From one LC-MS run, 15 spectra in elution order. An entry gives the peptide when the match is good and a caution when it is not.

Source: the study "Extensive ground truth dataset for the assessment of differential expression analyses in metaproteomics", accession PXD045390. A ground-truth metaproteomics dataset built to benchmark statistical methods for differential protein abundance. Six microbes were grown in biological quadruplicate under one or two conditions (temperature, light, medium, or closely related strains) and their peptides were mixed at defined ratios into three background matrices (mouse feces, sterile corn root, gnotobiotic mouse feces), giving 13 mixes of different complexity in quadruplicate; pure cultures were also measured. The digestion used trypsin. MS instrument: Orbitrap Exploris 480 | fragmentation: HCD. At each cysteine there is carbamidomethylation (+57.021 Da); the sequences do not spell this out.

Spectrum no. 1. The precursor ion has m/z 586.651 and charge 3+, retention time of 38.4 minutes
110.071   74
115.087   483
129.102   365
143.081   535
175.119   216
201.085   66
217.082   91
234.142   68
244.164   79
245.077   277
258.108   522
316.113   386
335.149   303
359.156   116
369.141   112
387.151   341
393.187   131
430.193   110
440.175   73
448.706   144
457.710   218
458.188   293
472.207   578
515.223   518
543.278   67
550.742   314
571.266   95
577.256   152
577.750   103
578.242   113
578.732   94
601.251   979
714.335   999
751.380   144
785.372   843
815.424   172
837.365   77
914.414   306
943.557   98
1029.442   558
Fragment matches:
234.142 y_2
751.380 y_13^2
815.424 y_14^2
129.102 b_2^2
Top hit: KKEERPQLVEDATSK [low]
Measured neutral mass: 1756.931 Da

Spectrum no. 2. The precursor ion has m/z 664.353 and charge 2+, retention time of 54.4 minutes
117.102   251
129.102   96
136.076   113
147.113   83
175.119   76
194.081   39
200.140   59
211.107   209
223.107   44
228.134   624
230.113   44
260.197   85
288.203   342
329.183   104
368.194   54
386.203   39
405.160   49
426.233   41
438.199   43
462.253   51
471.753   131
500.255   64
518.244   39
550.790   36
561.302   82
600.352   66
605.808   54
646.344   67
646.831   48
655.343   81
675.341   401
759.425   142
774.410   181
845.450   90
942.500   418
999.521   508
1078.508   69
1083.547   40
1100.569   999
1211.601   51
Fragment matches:
175.119 y_1
288.203 y_2
561.302 y_5
675.341 y_6
774.410 y_7
845.450 y_8
942.500 y_9
471.753 y_9^2
999.521 y_10
1100.569 y_11
550.790 y_11^2
228.134 b_2
329.183 b_3
386.203 b_4
1083.547 y_11-NH3
1211.601 y_12-NH3
605.808 y_12-H2O^2
211.107 b_2-NH3
368.194 b_4-H2O
200.140 a_2
655.343 prec-H2O^2
230.113 internal QT
Top hit: VQTGPAVNGTDLR [high]
PTMs: none; Chemical formula: C55H94N18O20; Calculated monoisotopic mass: 1326.6892 Da; Backbone bonds with an ion: 9 of 12; Measured neutral mass: 1326.691 Da; Stretches of unproven order: V1-Q2, G9-D11

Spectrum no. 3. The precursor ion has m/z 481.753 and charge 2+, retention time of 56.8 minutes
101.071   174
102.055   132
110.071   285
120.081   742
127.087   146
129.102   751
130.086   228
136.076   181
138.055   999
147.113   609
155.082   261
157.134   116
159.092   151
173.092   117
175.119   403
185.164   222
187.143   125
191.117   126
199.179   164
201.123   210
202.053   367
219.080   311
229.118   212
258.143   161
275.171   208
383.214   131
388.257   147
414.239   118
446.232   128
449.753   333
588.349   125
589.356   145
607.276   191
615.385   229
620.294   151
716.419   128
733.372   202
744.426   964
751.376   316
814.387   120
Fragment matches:
147.113 y_1
275.171 y_2
388.257 y_3
615.385 y_5
744.426 y_6
446.232 y_7^2
219.080 b_2
129.102 y_1-H2O
130.086 y_1-NH3
258.143 y_2-NH3
155.082 b_2-CH4SO
449.753 prec-CH4SO^2
101.071 Imm-Q
102.055 Imm-E
Top hit: AM[Oxidation]ENLLQK [high]
PTMs: oxidation on M2; Chemical formula: C40H71N11O14S; Calculated monoisotopic mass: 961.4903 Da; Backbone bonds with an ion: 6 of 7; Measured neutral mass: 961.491 Da; Stretches of unproven order: N4-L5

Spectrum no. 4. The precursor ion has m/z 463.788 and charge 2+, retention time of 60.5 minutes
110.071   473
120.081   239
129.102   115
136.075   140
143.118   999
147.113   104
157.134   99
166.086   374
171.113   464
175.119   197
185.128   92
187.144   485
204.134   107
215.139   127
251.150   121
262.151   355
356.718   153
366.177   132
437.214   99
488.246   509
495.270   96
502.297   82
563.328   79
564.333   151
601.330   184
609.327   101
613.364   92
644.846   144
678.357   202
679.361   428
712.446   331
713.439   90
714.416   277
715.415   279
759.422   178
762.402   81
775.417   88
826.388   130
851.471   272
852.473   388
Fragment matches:
147.113 y_1
502.297 y_5
712.446 y_7
356.718 y_7^2
215.139 b_2
129.102 y_1-H2O
187.144 a_2
Top hit: TLPLAQGVK [fairly high]
PTMs: none; Chemical formula: C42H75N11O12; Calculated monoisotopic mass: 925.5597 Da; Backbone bonds with an ion: 3 of 8; Measured neutral mass: 925.561 Da; Stretches of unproven order: T1-L2, P3-L4, A5-V8
Apparently also in the isolation window: VADIHHLLPESR (3+, m/z 462.92): b_2 171.113, y_1 175.119, y_2 262.151, y_4 488.246, y_5 601.330, y_6 714.416, y_7 851.471

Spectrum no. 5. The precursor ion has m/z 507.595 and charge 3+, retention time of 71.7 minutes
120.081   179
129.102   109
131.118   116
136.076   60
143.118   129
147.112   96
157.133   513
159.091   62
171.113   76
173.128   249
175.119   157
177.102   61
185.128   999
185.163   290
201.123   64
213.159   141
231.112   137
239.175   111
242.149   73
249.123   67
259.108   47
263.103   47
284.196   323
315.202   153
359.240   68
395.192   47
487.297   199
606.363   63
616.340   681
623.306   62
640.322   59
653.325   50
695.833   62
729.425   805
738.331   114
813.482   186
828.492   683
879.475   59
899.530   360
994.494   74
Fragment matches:
147.112 y_1
315.202 y_3
606.363 y_5
879.475 y_7
994.494 y_8
640.322 y_11^2
242.149 b_2
129.102 y_1-H2O
201.123 y_2-NH3
695.833 y_12-NH3^2
136.076 Imm-Y
159.091 Imm-W
Top hit: LQDGLDSWYKPAK [low] / LQDGIDSWYKPAK [low]
Measured neutral mass: 1519.763 Da

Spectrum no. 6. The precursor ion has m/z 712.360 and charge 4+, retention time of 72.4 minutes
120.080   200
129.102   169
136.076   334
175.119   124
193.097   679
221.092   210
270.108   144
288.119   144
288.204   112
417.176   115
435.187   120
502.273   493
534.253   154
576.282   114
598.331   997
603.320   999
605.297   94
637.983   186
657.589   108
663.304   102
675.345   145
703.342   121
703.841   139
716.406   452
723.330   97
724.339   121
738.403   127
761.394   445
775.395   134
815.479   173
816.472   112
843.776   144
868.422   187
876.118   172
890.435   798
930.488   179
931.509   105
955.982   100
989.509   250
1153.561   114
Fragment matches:
175.119 y_1
502.273 y_5
603.320 y_6
716.406 y_7
815.479 y_8
930.488 y_9
738.403 y_14^2
843.776 y_24^3
876.118 y_25^3
221.092 b_2
193.097 a_2
120.080 Imm-F
136.076 Imm-Y
Top hit: GYPPAEAAADKYHGVNKFDVITGAQAR [fairly high]
PTMs: none; Chemical formula: C127H192N36O39; Calculated monoisotopic mass: 2845.4147 Da; Backbone bonds with an ion: 9 of 26; Measured neutral mass: 2845.411 Da; Stretches of unproven order: G1-Y2, P4-H13, G14-F18, G23-A26
Apparently also in the isolation window: ADTFVEYPPQTR (2+, m/z 712.35): b_3 288.119, b_4 435.187, b_5 534.253, y_5 598.331, y_6 761.394, y_7 890.435, y_8 989.509

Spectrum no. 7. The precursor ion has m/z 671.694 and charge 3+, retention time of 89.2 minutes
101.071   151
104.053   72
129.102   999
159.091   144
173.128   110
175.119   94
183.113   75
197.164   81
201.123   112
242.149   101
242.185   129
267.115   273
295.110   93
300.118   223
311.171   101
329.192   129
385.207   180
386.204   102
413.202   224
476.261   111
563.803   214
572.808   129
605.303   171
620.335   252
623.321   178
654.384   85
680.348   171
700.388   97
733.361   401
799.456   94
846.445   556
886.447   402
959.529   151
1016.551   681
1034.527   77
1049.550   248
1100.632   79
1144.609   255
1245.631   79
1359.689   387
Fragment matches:
175.119 y_1
620.335 y_5
1034.527 y_8
1359.689 y_11
680.348 y_11^2
886.447 y_15^2
242.185 b_2
654.384 b_6
300.118 internal PSD
413.202 internal IPSD
159.091 Imm-W
Top hit: KIPSDIPVEDWITESKR [fairly high]
PTMs: none; Chemical formula: C90H145N23O29; Calculated monoisotopic mass: 2012.0579 Da; Backbone bonds with an ion: 5 of 16; Measured neutral mass: 2012.060 Da; Stretches of unproven order: K1-I2, P3-I6, P7-E9, D10-I12, T13-K16

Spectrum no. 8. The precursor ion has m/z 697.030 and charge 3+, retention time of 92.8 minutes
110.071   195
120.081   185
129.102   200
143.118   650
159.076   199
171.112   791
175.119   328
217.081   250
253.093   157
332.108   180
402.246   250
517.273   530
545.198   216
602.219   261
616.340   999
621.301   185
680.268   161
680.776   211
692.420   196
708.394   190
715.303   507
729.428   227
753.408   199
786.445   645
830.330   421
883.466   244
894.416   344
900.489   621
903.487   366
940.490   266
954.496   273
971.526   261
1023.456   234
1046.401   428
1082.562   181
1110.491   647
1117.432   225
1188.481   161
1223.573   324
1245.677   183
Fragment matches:
175.119 y_1
903.487 y_8
1245.677 y_12
708.394 y_14^2
159.076 b_2
Top hit: ASDETAVAVAASLGVSEDKIR [fairly high]
PTMs: none; Chemical formula: C87H149N25O34; Calculated monoisotopic mass: 2088.0699 Da; Backbone bonds with an ion: 5 of 20; Measured neutral mass: 2088.068 Da; Stretches of unproven order: A1-S2, D3-V7, A8-V9, A10-L13, G14-I20
Apparently also in the isolation window: HDYEGLDTDAANGLVDNLR (3+, m/z 696.66): b_2 253.093, y_3 402.246, y_4 517.273, b_4 545.198, b_5 602.219, y_5 616.340, b_6 715.303, y_6 729.428, y_7 786.445, b_7 830.330, y_8 900.489, y_9 971.526, b_9 1046.401, b_11 1188.481

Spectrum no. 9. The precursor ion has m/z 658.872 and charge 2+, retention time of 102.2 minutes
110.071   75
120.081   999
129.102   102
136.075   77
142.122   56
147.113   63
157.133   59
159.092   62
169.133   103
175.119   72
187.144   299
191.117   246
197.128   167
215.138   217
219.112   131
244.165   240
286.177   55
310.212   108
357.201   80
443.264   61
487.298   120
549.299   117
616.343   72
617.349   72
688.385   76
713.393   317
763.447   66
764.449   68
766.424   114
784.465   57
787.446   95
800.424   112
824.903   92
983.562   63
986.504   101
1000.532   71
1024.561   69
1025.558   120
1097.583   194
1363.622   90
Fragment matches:
175.119 y_1
617.349 y_5
688.385 y_6
787.446 y_7
983.562 y_9
136.075 Imm-Y
Top hit: YGLPVVAVVM[Oxidation]PR [fairly high]
PTMs: oxidation on M10; Chemical formula: C61H101N15O15S; Calculated monoisotopic mass: 1315.7322 Da; Backbone bonds with an ion: 5 of 11; Measured neutral mass: 1315.729 Da; Stretches of unproven order: Y1-L3, P4-V5, V8-P11
Apparently also in the isolation window: IGAVHSVVFGGFSPEALAGR (3+, m/z 657.69): y_5 487.298, y_6 616.343, y_7 713.393, b_8 763.447, y_8 800.424, b_11 1024.561

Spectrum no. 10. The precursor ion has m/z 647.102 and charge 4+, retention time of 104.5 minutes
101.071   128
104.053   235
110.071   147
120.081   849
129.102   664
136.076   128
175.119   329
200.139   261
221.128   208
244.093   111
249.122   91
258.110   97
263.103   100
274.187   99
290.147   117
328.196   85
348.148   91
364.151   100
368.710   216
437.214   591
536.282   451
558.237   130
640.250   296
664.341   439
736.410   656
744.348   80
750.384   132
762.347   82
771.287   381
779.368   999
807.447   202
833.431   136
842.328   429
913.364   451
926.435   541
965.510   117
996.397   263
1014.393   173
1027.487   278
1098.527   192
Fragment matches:
175.119 y_1
274.187 y_2
736.410 y_6
368.710 y_6^2
807.447 y_7
200.139 b_2
328.196 b_3
833.431 b_15^2
536.282 b_5-H2O
965.510 b_18-NH3^2
101.071 Imm-Q
110.071 Imm-H
120.081 Imm-F
Top hit: AKQEPLTVFHSALENIAPHVEVR [fairly high]
PTMs: none; Chemical formula: C116H185N33O34; Calculated monoisotopic mass: 2584.3762 Da; Backbone bonds with an ion: 7 of 22; Measured neutral mass: 2584.379 Da; Stretches of unproven order: A1-K2, E4-N15, P18-E21
Apparently also in the isolation window: DMHQQMAATFDQVFDR (3+, m/z 647.29): y_2 290.147, y_3 437.214, b_5 640.250, y_5 664.341, b_6 771.287, y_6 779.368, b_7 842.328, b_8 913.364, y_7 926.435, y_8 1027.487, y_9 1098.527

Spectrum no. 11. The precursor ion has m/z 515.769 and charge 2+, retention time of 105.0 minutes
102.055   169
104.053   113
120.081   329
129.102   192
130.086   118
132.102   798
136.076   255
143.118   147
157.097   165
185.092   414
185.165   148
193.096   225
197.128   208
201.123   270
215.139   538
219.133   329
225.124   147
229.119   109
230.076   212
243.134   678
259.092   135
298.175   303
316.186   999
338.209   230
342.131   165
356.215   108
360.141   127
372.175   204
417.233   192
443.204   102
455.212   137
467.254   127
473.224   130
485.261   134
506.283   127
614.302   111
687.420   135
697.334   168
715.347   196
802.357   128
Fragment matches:
132.102 y_1
219.133 y_2
316.186 y_3
417.233 y_4
243.134 b_2
356.215 b_3
485.261 b_4
614.302 b_5
715.347 b_6
201.123 y_2-H2O
298.175 y_3-H2O
225.124 b_2-H2O
338.209 b_3-H2O
467.254 b_4-H2O
697.334 b_6-H2O
102.055 a_1
215.139 a_2
157.097 internal PS-CO
185.092 internal PS
259.092 internal EE
342.131 internal EET-H2O
360.141 internal EET
372.175 internal LEE
473.224 internal LEET
Top hit: ELLEETPSL [high]
PTMs: none; Chemical formula: C45H75N9O18; Calculated monoisotopic mass: 1029.5230 Da; Backbone bonds with an ion: 7 of 8; Measured neutral mass: 1029.523 Da; Stretches of unproven order: E1-L2

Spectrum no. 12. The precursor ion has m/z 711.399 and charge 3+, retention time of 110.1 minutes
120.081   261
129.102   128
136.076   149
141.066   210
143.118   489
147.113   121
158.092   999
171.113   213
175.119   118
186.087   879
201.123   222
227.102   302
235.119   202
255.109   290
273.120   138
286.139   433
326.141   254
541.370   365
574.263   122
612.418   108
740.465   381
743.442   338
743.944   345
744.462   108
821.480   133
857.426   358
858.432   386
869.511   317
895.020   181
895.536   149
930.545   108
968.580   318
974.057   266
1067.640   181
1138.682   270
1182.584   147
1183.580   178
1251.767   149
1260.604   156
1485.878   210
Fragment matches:
147.113 y_1
541.370 y_5
740.465 y_8
869.511 y_9
968.580 y_10
1067.640 y_11
1138.682 y_12
1251.767 y_13
1485.878 y_15
743.442 y_15^2
821.480 y_17^2
895.020 y_18^2
930.545 y_19^2
974.057 y_20^2
186.087 b_2
273.120 b_3
129.102 y_1-H2O
255.109 b_3-H2O
326.141 b_4-H2O
158.092 a_2
143.118 internal AV-CO
171.113 internal AV
235.119 internal PH
286.139 internal VEG
120.081 Imm-F
743.944 y_15^2 iso1
Top hit: NASAFGVPHLAVVEGAAPLALK [high]
PTMs: none; Chemical formula: C98H158N26O27; Calculated monoisotopic mass: 2131.1790 Da; Backbone bonds with an ion: 13 of 21; Measured neutral mass: 2131.175 Da; Stretches of unproven order: N1-A2, G6-V7, P8-H9, G15-A17, P18-L21

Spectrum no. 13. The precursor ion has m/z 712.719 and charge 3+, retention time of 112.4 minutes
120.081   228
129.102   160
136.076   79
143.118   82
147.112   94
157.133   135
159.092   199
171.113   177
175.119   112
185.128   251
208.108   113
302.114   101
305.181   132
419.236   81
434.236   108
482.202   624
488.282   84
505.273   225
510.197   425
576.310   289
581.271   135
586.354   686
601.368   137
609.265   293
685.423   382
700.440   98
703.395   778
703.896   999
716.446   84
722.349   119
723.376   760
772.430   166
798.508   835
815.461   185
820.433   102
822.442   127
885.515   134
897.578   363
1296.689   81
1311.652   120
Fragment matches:
175.119 y_1
434.236 y_4
505.273 y_5
576.310 y_6
723.376 y_7
822.442 y_8
185.128 b_2
716.446 b_7
1296.689 b_13-H2O
157.133 a_2
120.081 Imm-F
Top hit: ALLPAHLPLDGDTVFAASTAR [fairly high]
PTMs: none; Chemical formula: C96H154N26O29; Calculated monoisotopic mass: 2135.1375 Da; Backbone bonds with an ion: 8 of 20; Measured neutral mass: 2135.135 Da; Stretches of unproven order: A1-L2, L3-L7, P8-T13, S18-A20

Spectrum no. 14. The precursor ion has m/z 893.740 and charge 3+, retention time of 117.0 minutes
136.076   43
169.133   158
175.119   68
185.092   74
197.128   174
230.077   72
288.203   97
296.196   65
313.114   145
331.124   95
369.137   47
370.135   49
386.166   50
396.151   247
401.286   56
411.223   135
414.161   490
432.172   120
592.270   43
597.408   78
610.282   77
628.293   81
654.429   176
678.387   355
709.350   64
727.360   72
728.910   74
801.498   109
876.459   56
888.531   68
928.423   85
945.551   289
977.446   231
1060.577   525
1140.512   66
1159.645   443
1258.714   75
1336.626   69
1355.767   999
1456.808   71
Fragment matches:
175.119 y_1
977.446 y_8
1140.512 y_9
1336.626 y_11
928.423 b_9
136.076 Imm-Y
Top hit: VATDEDTPVPSACPVYPGADWFER [low]
Measured neutral mass: 2678.198 Da
Apparently also in the isolation window: DGGTTPVVDGSFGPVILR (2+, m/z 893.97): b_3 230.077, y_2 288.203, b_4 331.124, y_3 401.286, b_5 432.172, y_5 597.408, b_7 628.293, y_6 654.429, b_8 727.360, y_7 801.498, y_8 888.531, y_9 945.551, y_10 1060.577, y_11 1159.645, y_12 1258.714, y_13 1355.767, y_14 1456.808

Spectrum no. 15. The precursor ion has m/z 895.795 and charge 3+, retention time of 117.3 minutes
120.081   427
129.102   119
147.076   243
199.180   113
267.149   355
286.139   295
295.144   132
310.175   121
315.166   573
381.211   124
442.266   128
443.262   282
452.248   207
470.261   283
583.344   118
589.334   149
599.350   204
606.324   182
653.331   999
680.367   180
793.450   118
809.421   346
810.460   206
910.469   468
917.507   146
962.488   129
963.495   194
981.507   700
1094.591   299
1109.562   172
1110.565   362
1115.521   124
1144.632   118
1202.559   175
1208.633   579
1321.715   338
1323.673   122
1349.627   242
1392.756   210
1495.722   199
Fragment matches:
1115.521 y_11
1202.559 y_12
1349.627 y_13
199.180 a_2
120.081 Imm-F
Top hit: LLGPAAGLAAESTAIFSGSTGMHDLAAR [low]
Measured neutral mass: 2684.363 Da
Apparently also in the isolation window: EGVLALNLATGVPM[Oxidation]VYK (2+, m/z 895.99): b_3 286.139, y_2 310.175, b_5 470.261, b_6 583.344, y_5 653.331, y_7 809.421, y_8 910.469, y_9 981.507, y_10 1094.591, y_11 1208.633, y_12 1321.715, y_13 1392.756